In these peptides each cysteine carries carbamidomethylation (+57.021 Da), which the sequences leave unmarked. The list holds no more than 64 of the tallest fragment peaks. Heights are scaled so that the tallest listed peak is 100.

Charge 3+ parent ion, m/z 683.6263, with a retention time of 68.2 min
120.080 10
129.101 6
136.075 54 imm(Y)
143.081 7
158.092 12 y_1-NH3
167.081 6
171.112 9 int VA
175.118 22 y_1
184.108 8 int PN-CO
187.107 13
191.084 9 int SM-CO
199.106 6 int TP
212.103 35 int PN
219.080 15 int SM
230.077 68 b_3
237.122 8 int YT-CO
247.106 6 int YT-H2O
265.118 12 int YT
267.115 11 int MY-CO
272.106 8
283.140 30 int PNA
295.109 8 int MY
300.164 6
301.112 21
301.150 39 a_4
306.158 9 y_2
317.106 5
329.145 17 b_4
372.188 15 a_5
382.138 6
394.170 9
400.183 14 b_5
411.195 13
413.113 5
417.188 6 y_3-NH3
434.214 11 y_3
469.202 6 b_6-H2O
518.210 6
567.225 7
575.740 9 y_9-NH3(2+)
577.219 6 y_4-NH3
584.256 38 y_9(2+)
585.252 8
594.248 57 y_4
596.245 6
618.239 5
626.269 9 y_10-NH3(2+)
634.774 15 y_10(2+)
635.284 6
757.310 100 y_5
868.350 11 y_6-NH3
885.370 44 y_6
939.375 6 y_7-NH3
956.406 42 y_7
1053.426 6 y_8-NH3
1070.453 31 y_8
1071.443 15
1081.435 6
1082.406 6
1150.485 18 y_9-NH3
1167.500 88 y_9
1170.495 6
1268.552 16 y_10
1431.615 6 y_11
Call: GGDVASMYTPNAQYCQMR
Certainty: 99%
PTMs: only the fixed ones; Molecular formula: C84H129N25O29S3; Calculated monoisotopic mass: 2047.8550 Da; Precursor mass error: +1.0 ppm; Share of listed intensity explained: 83%; Backbone bonds with an ion: 14 of 17; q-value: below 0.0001; Source protein: Plasma kallikrein (KLKB1, P03952); Residues: 33-50; Stretches of unproven order: G1-D3, S6-M7

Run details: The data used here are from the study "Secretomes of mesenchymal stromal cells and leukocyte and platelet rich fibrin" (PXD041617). Biological source: Homo sapiens. Peptides were produced with trypsin as the protease. The peptide ions were fragmented by HCD; the mass spectrometer was LTQ Orbitrap Elite.